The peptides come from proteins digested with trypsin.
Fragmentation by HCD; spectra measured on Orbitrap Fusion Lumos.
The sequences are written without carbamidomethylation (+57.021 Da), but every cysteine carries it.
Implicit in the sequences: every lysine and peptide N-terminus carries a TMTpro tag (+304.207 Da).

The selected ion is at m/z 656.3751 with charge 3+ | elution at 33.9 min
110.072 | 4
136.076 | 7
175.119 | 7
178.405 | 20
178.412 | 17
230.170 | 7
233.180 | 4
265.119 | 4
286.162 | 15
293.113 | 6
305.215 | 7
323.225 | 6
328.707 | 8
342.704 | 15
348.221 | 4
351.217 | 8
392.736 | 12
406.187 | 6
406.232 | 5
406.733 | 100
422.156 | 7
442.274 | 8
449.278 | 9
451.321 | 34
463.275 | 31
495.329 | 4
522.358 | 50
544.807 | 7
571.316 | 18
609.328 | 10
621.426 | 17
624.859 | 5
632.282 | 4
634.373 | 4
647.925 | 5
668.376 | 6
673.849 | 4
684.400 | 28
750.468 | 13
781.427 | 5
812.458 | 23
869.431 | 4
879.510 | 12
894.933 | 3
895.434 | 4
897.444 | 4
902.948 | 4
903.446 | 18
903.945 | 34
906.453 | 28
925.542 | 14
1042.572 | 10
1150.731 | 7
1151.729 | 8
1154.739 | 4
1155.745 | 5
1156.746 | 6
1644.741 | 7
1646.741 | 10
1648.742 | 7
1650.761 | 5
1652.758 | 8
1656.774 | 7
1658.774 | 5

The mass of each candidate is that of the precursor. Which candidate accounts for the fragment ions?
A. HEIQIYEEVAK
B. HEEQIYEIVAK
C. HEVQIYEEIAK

Best fit: A
b and y ion matches: 18 for A, 8 for B and 5 for C.

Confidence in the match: 0.99
Fragment matches: 451.321 [y1] | 522.358 [y2] | 621.426 [y3] | 750.468 [y4] | 879.510 [y5] | 1042.572 [y6] | 442.274 [b1] | 571.316 [b2] | 286.162 [b2++] | 684.400 [b3] | 342.704 [b3++] | 812.458 [b4] | 406.733 [b4++] | 925.542 [b5] | 463.275 [b5++] | 544.807 [b6++] | 609.328 [b7++] | 673.849 [b8++] | 265.119 [internal-YE-CO] | 293.113 [internal-YE] | 422.156 [internal-YEE] | 110.072 [imm. H] | 136.076 [imm. Y] | 305.215 [intact tag]